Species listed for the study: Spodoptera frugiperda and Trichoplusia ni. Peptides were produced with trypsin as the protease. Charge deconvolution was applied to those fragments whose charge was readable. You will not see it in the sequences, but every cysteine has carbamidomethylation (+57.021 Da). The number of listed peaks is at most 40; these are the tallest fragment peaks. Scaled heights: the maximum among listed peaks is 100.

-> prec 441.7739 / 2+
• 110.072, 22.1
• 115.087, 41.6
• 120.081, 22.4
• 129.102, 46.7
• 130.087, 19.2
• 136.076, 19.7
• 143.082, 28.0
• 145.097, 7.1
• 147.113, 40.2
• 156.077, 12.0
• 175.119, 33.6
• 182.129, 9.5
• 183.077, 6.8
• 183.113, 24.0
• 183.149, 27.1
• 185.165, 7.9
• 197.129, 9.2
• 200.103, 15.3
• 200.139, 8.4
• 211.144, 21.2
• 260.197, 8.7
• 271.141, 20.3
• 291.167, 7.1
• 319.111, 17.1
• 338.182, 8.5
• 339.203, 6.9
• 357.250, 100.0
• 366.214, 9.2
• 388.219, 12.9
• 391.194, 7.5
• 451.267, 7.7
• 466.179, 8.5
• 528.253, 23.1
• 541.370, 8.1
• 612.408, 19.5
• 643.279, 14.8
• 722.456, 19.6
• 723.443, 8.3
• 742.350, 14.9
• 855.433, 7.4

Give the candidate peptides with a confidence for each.
AAQAAIPIK
Estimated confidence: 0.99

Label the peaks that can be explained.
mz,ion
115.087,a2
129.102,y1-18
130.087,y1-17
143.082,b2
147.113,y1
260.197,y2
271.141,b3
357.250,y3
541.370,y5
612.408,y6
723.443,y7-17